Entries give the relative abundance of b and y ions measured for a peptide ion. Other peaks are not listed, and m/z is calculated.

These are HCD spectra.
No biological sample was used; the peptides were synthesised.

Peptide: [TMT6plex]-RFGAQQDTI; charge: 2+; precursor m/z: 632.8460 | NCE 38
132.102 ... 300 = y1+, 233.150 ... 800 = y2+, 331.203 ... 200 = b4++, 386.271 ... 400 = b1+, 395.232 ... 800 = b5++, 459.261 ... 900 = b6++, 516.775 ... 9999 = b7++, 567.299 ... 1300 = b8++
661.398 ... 400 = b4+, 789.457 ... 700 = b5+, 917.515 ... 200 = b6+, 1032.542 ... 600 = b7+

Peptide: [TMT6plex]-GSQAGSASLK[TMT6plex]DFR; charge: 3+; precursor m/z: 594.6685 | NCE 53
175.119 ... 6000 = y1+, 287.192 ... 1400 = b1+, 322.187 ... 9999 = y2+, 374.224 ... 1999 = b2+, 437.214 ... 200 = y3+, 502.282 ... 2500 = b3+, 573.319 ... 700 = b4+, 630.341 ... 700 = b5+
717.373 ... 700 = b6+, 788.410 ... 300 = b7+, 875.442 ... 200 = b8+

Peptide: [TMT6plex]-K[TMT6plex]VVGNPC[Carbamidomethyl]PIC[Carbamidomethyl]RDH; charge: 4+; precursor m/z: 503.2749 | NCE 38
156.077 ... 800 = y1+, 294.218 ... 100 = b1++, 343.752 ... 500 = b2++, 393.286 ... 700 = b3++, 399.190 ... 200 = y6++, 421.797 ... 2199 = b4++, 478.818 ... 9999 = b5++, 527.345 ... 100 = b6++
587.235 ... 700 = y4+, 607.360 ... 200 = b7++, 700.320 ... 300 = y5+, 797.372 ... 2199 = y6+

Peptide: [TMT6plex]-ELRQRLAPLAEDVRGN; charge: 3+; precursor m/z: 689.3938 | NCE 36
133.061 ... 600 = y1+, 190.082 ... 200 = y2+, 346.183 ... 200 = y3+, 359.213 ... 900 = b1+, 445.252 ... 9799 = y4+, 456.782 ... 800 = b5++, 472.297 ... 300 = b2+, 513.325 ... 200 = b6++
548.843 ... 600 = b7++, 560.279 ... 500 = y5+, 628.398 ... 300 = b3+, 653.911 ... 300 = b9++, 655.862 ... 100 = y12++, 753.951 ... 800 = b11++, 760.358 ... 400 = y7+, 797.942 ... 200 = y14++
811.465 ... 9999 = b12++, 854.484 ... 300 = y15++, 860.999 ... 300 = b13++, 970.495 ... 600 = y9+, 1041.532 ... 300 = y10+, 1154.616 ... 300 = y11+

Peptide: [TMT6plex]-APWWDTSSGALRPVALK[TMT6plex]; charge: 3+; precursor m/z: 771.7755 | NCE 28
301.207 ... 500 = b1+, 714.940 ... 400 = y12++, 756.518 ... 200 = y5+, 772.454 ... 9999 = y13++, 779.404 ... 200 = b12++, 885.446 ... 100 = b5+, 1007.060 ... 500 = y16++

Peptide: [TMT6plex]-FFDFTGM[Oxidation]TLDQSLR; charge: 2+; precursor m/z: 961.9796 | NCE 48
175.119 ... 9999 = y1+, 288.203 ... 1600 = y2+, 375.235 ... 800 = y3+, 377.239 ... 7099 = b1+, 503.294 ... 9701 = y4+, 524.307 ... 1300 = b2+, 618.321 ... 900 = y5+, 639.334 ... 8300 = b3+
731.405 ... 2800 = y6+, 786.402 ... 1600 = b4+, 832.452 ... 600 = y7+, 887.450 ... 700 = b5+, 944.472 ... 1000 = b6+

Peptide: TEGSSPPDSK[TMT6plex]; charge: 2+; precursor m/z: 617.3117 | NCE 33
231.098 ... 1200 = b2+, 288.119 ... 800 = b3+, 375.151 ... 100 = b4+, 376.276 ... 300 = y1+, 386.724 ... 9999 = y5++, 430.240 ... 300 = y6++, 463.308 ... 1300 = y2+, 578.335 ... 800 = y3+
675.387 ... 2800 = y4+, 772.440 ... 4399 = y5+, 859.472 ... 900 = y6+, 946.504 ... 100 = y7+, 1003.526 ... 700 = y8+

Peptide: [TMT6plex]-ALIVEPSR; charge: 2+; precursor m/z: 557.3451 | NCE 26
175.119 ... 2099 = y1+, 301.207 ... 1500 = b1+, 359.204 ... 9999 = y3+, 414.291 ... 1300 = b2+, 488.246 ... 400 = y4+, 527.375 ... 1899 = b3+, 587.315 ... 1100 = y5+, 626.444 ... 1600 = b4+
700.399 ... 1100 = y6+, 755.486 ... 9999 = b5+, 813.483 ... 1400 = y7+, 939.571 ... 1200 = b7+

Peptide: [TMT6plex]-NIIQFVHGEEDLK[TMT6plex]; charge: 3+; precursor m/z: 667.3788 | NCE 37
344.213 ... 1400 = b1+, 376.276 ... 3000 = y1+, 457.297 ... 4399 = b2+, 489.360 ... 5097 = y2+, 528.780 ... 5297 = y7++, 541.321 ... 1500 = b7++, 569.832 ... 1100 = b8++, 570.381 ... 4899 = b3+
578.314 ... 300 = y8++, 604.387 ... 2199 = y3+, 634.353 ... 800 = b9++, 651.848 ... 100 = y9++, 698.440 ... 9999 = b4+, 698.875 ... 300 = b10++, 733.429 ... 2400 = y4+, 756.388 ... 1100 = b11++
772.420 ... 100 = y11++, 812.930 ... 200 = b12++, 845.508 ... 8500 = b5+, 862.472 ... 1899 = y5+, 919.493 ... 9398 = y6+, 944.577 ... 5000 = b6+, 1056.552 ... 3401 = y7+, 1081.636 ... 100 = b7+
1155.621 ... 300 = y8+, 1302.689 ... 200 = y9+

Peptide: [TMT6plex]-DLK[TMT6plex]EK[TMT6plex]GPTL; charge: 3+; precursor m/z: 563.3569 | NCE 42
132.102 ... 400 = y1+, 233.150 ... 900 = y2+, 330.202 ... 1899 = y3+, 345.197 ... 9999 = b1+, 387.224 ... 500 = y4+, 408.273 ... 1500 = b3++, 458.281 ... 2400 = b2+, 472.794 ... 2800 = b4++
615.895 ... 2099 = y7++, 651.423 ... 1000 = b5++, 672.437 ... 4299 = y8++, 679.934 ... 1200 = b6++, 744.482 ... 3798 = y5+, 815.539 ... 700 = b3+, 873.524 ... 1400 = y6+, 944.582 ... 700 = b4+